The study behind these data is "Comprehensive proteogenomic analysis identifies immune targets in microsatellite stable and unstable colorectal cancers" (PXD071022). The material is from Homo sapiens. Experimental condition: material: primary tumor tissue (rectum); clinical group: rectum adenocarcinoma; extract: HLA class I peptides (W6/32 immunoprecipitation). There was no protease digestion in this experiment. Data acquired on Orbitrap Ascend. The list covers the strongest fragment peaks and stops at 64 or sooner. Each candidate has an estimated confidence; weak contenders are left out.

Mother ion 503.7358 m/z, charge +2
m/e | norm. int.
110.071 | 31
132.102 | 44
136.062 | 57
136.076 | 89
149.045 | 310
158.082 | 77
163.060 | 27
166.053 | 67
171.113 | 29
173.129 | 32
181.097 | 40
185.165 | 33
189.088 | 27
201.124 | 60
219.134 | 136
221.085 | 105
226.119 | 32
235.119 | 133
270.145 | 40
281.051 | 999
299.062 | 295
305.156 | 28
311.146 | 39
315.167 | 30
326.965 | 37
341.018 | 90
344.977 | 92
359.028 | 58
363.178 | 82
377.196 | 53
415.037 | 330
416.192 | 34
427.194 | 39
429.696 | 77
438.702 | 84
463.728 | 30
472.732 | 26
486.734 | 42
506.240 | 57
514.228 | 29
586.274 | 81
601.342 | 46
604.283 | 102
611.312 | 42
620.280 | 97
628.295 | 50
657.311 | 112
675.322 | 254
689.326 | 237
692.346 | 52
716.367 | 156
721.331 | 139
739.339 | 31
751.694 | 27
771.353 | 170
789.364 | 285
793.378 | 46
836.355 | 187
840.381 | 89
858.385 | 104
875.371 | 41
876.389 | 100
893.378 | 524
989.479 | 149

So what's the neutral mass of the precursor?
Neutral mass: 1005.457 Da; formula: (m/z − 1.00728) × 2.

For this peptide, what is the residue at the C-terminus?
M, that is, methionine.

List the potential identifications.
LGDTNERAM, probability 99%

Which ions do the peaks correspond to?
y8 (893.378), y7 (836.355), y6 (721.331), y5 (620.280), b8-NH3 (840.381), y4 (506.240), y3 (377.196), y8-H2O (875.371), b2 (171.113)
Probably mixed in: HPQPGSANSL [z=2] - y1 (132.102), y2 (219.134), b2 (235.119), b3 (363.178), b6 (604.283), b7 (675.322), b8 (789.364)